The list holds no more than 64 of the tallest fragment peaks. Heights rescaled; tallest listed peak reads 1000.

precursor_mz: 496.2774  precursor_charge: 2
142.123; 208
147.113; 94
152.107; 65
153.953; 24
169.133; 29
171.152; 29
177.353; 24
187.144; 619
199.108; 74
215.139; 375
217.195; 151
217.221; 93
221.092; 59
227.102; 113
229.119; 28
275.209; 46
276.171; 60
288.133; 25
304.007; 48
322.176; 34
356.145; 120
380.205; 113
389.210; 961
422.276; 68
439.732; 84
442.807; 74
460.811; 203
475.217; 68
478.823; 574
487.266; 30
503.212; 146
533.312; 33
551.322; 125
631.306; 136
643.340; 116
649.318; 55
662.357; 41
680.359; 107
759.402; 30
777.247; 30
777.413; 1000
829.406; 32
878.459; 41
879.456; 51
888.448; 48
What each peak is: 147.113 [y1 +K], 275.209 [y2 +K], 422.276 [y3 +F], 551.322 [y4 +E], 680.359 [y5 +E], 777.413 [y6 +P], 389.210 [y6 2+], 878.459 [y7 +T], 439.732 [y7 2+], 215.139 [b2 +IT], 533.312 [y4-H2O], 759.402 [y6-H2O], 380.205 [y6-H2O 2+], 187.144 [a2], 487.266 [precursor-H2O 2+], 199.108 [int(TP)], 227.102 [int(PE)], 276.171 [int(FK)], 356.145 [int(PEE)], 503.212 [int(PEEF)], 631.306 [int(PEEFK)]
Best hit: ITPEEFKK
Confidence in the match: 0.99
Runners-up: none in contention
Modifications: none
Calculated monoisotopic mass: 990.5386 Da
Precursor error: +1.7 ppm
Bonds covered: 7 of 7
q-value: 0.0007
From protein: Recoverin (rcvrn2, Q6PC38)
Protein positions: 44-51
Observed mass: 990.540 Da
Order taken from the database: none

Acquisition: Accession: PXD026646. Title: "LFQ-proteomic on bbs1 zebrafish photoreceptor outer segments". Material from Danio rerio was analysed. Conditions of this sample: material: photoreceptor outer segments (retina); genotype: wild type sibling; time: adult, 5 months; extract: sucrose gradient enriched outer segments. enzyme=trypsin. Instrument: Q Exactive HF; fragmentation: HCD.